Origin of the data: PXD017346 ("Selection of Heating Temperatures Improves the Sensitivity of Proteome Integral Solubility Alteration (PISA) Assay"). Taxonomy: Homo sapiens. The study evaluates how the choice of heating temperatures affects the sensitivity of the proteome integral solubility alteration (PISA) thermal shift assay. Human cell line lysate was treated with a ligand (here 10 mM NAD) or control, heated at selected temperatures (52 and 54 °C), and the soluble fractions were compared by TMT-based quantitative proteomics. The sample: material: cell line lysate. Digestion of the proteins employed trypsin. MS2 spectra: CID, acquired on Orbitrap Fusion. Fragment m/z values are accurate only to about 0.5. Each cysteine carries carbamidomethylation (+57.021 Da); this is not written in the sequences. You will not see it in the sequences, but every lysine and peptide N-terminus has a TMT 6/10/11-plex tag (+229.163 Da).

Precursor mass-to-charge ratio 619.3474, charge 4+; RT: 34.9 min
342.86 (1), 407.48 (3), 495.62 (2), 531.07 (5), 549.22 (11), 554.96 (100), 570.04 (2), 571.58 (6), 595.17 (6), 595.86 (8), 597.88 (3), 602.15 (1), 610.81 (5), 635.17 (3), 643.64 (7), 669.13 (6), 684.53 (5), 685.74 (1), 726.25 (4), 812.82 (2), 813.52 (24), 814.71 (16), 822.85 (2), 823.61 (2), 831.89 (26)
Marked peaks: 531.07 (y7(2+)), 669.13 (y9(2+)), 726.25 (y10(2+)), 831.89 (y12(2+)), 554.96 (y12(3+)), 597.88 (y13(3+)), 571.58 (b3), 684.53 (b4), 813.52 (b5), 570.04 (b8(2+)), 643.64 (b9(2+)), 814.71 (b5+i)
Leading candidate: VLELEPNNFEATNELRK, 0.99
Modifications: only the fixed ones | Theoretical neutral mass: 2473.3582 Da | Mass error: +0.9 ppm | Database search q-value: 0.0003 | Protein match: RNA polymerase II-associated protein 3 (RPAP3, Q9H6T3) | Location: 227-243 | Protein's organism: Homo sapiens | Measured neutral mass: 2473.360 Da